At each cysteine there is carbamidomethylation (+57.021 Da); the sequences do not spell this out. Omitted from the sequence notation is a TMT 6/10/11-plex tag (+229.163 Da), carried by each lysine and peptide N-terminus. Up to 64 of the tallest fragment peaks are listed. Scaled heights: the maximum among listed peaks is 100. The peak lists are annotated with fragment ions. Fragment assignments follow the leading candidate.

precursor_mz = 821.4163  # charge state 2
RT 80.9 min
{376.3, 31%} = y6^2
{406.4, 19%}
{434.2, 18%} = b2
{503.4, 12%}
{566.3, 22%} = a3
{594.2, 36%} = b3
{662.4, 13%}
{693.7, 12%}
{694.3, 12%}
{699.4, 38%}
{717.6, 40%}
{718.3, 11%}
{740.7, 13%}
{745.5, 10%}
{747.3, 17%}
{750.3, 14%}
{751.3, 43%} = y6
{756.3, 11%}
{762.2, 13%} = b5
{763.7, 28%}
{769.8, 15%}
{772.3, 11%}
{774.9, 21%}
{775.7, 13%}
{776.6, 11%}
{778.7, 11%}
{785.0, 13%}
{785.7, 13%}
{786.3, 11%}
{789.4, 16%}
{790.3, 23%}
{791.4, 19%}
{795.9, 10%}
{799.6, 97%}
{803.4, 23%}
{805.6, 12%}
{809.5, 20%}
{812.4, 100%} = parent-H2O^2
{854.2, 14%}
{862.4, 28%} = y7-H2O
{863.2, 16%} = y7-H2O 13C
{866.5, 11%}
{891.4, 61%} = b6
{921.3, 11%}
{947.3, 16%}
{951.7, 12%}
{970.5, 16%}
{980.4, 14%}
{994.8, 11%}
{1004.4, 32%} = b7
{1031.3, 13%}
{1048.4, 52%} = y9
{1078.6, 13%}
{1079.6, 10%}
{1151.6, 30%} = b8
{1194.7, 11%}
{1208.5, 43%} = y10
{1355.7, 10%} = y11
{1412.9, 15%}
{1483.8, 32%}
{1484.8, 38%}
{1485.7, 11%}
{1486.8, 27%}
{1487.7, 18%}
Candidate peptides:
1. GFCPAELFTNTR (99%)
Mods: only the fixed ones | Molecular formula: C70[13C]4H113N18[15N]O21S | Calculated mass: 1640.8184 Da | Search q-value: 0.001 | Precursor neutral mass: 1640.818 Da | Order taken from the database: P4-A5, T9-R12

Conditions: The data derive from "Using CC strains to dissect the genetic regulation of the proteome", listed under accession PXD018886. Organism of origin: Mus musculus. Sample conditions: material: liver; strain: Collaborative Cross inbred strains (mixed); mixed: 10 Collaborative Cross mice of both sexes plus pooled reference channel. Proteolysis was carried out with trypsin. MS/MS on Orbitrap Fusion Lumos, fragmentation by CID. Low-resolution MS/MS; allow 0.5 m/z on fragment masses.